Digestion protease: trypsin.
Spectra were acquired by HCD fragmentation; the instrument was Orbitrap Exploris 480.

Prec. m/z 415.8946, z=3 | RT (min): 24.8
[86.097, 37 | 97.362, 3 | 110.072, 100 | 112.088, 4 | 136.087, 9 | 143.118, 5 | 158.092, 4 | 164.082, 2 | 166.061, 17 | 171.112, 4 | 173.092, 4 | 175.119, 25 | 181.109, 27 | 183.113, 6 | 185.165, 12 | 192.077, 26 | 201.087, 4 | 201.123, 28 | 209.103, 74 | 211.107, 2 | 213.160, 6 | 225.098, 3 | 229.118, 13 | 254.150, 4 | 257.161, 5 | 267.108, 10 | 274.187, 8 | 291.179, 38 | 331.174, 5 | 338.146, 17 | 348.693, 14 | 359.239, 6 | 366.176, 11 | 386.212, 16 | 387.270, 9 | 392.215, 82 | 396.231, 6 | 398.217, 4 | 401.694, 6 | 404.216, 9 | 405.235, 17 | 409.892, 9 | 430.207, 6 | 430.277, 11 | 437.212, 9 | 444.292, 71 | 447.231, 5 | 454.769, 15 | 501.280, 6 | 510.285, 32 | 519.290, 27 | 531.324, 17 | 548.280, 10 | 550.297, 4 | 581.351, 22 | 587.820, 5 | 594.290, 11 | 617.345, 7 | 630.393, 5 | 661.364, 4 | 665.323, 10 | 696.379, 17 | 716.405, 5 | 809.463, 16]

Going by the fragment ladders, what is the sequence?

The precursor's neutral mass is 1244.662 Da, given m/z 415.8946 and charge 3+.

y-ion series, C-terminus onward, starting at 19.018 (water plus a proton):
y1 175.119: +156.101 = R
y2 274.187: +99.068 = V
y3 387.270: +113.083 = L/I
y4 444.292: +57.022 = G
y5 581.351: +137.059 = H
y6 696.379: +115.028 = D
y7 809.463: +113.084 = L/I
Spacing between the final y ion and MH+: 436.21 = an unread stretch

The b ladder begins at 1.007 (a proton) and is read from the N-terminus:
b2 209.103: +208.096 = a gap consistent with A + H
b3 338.146: +129.043 = E
b4 437.212: +99.066 = V
b5 550.297: +113.085 = L/I
b6 665.323: +115.026 = D

Combined: <208.096>EVLDHGLVR. These steps give only the mass of each gap. Any L could be I.

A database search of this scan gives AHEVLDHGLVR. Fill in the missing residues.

208.096 = AH (calculated 208.096)
Peptide mass: 1244.663 Da (calculated).

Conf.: 99%
Annotated peaks:
m/z 175.12: y1
m/z 274.19: y2
m/z 387.27: y3
m/z 444.29: y4
m/z 581.35: y5
m/z 291.18: y5^2
m/z 696.38: y6
m/z 348.69: y6^2
m/z 809.46: y7
m/z 405.24: y7^2
m/z 454.77: y8^2
m/z 519.29: y9^2
m/z 587.82: y10^2
m/z 392.22: y10^3
m/z 209.10: b2
m/z 338.15: b3
m/z 437.21: b4
m/z 550.30: b5
m/z 665.32: b6
m/z 401.69: b7^2
m/z 430.21: b8^2
m/z 158.09: y1-NH3
m/z 257.16: y2-NH3
m/z 396.23: y7-H2O^2
m/z 510.29: y9-H2O^2
m/z 181.11: a2
m/z 409.89: precursor-H2O^3
m/z 143.12: GL-CO internal
m/z 171.11: GL internal
m/z 185.17: VL-CO internal
m/z 201.12: EV-CO internal
m/z 211.11: EV-H2O internal
m/z 213.16: VL internal
m/z 229.12: EV internal
m/z 267.11: HE internal
m/z 366.18: HEV internal
m/z 86.10: immonium L/I
m/z 110.07: immonium H
m/z 112.09: immonium R-NH3